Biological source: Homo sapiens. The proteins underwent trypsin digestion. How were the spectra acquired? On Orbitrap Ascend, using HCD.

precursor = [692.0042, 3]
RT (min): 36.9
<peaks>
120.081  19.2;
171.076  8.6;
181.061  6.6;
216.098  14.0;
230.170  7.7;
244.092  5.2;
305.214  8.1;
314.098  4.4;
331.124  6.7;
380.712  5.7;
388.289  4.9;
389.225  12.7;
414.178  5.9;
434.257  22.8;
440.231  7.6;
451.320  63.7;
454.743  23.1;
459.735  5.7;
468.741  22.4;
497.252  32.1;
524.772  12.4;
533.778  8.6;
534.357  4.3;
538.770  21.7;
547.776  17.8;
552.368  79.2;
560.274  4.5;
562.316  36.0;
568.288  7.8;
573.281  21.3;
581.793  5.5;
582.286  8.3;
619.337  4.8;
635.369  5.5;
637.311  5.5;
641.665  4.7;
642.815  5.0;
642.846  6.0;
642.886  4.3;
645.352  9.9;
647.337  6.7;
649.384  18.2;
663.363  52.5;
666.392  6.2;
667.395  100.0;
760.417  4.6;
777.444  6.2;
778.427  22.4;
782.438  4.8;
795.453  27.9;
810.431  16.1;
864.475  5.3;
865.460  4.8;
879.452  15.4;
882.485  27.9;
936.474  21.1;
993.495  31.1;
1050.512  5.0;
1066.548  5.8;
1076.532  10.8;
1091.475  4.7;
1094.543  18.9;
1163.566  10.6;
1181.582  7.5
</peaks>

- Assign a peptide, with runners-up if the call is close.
  (tmtpro)-EQTFS(ph)GGTSQDTK(tmtpro) 99%

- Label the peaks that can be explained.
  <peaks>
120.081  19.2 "imm(F)";
171.076  8.6 "?";
181.061  6.6 "?";
216.098  14.0 "int. SQ";
230.170  7.7 "?";
244.092  5.2 "int. QD";
305.214  8.1 "tag ion";
314.098  4.4 "?";
331.124  6.7 "int. SQD";
380.712  5.7 "?";
388.289  4.9 "?";
389.225  12.7 "y4-H2O 2+";
414.178  5.9 "?";
434.257  22.8 "b1";
440.231  7.6 "?";
451.320  63.7 "y1";
454.743  23.1 "?";
459.735  5.7 "?";
468.741  22.4 "?";
497.252  32.1 "?";
524.772  12.4 "?";
533.778  8.6 "?";
534.357  4.3 "y2-H2O";
538.770  21.7 "?";
547.776  17.8 "?";
552.368  79.2 "y2";
560.274  4.5 "?";
562.316  36.0 "b2";
568.288  7.8 "?";
573.281  21.3 "?";
581.793  5.5 "?";
582.286  8.3 "?";
619.337  4.8 "?";
635.369  5.5 "a3";
637.311  5.5 "?";
641.665  4.7 "?";
642.815  5.0 "?";
642.846  6.0 "?";
642.886  4.3 "?";
645.352  9.9 "b3-H2O";
647.337  6.7 "?";
649.384  18.2 "y3-H2O";
663.363  52.5 "b3";
666.392  6.2 "?";
667.395  100.0 "y3";
760.417  4.6 "?";
777.444  6.2 "y4-H2O";
778.427  22.4 "y4-NH3";
782.438  4.8 "a4";
795.453  27.9 "y4";
810.431  16.1 "b4";
864.475  5.3 "y5-H2O";
865.460  4.8 "y5-NH3";
879.452  15.4 "b5-H3PO4";
882.485  27.9 "y5";
936.474  21.1 "b6-H3PO4";
993.495  31.1 "b7-H3PO4";
1050.512  5.0 "?";
1066.548  5.8 "?";
1076.532  10.8 "?";
1091.475  4.7 "b7";
1094.543  18.9 "b8-H3PO4";
1163.566  10.6 "?";
1181.582  7.5 "b9-H3PO4"
</peaks>

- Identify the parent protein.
  Thyroid hormone receptor-associated protein 3 (THRAP3, Q9Y2W1), residues 203 to 215.